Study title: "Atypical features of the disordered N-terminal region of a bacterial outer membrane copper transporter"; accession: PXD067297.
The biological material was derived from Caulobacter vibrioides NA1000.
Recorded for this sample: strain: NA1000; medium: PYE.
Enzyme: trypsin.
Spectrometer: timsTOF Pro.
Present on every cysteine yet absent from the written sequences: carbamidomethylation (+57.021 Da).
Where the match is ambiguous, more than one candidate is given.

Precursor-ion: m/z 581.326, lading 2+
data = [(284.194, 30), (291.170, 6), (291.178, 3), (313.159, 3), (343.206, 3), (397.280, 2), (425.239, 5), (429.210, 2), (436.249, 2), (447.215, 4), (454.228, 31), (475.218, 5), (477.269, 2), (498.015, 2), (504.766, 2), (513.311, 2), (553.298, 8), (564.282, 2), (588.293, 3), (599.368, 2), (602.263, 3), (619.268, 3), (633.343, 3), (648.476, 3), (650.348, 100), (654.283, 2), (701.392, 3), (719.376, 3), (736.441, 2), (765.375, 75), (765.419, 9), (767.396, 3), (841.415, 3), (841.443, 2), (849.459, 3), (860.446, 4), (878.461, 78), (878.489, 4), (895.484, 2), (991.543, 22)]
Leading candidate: GLLLDPVYSGK, 99%
PTMs: none
Calculated mass: 1160.6441 Da
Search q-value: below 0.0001
Source protein: D-cysteine desulfhydrase (CCNA_02112, A0A0H3CB47)
Residues: 281-291
Precursor neutral mass: 1160.637 Da
Identified fragments: 284.194 -> b(3); 397.280 -> b(4); 425.239 -> LDPV internal; 454.228 -> y(4); 475.218 -> DPVY internal; 553.298 -> y(5); 650.348 -> y(6); 765.375 -> y(7); 860.446 -> y(8)-H2O; 878.461 -> y(8); 991.543 -> y(9)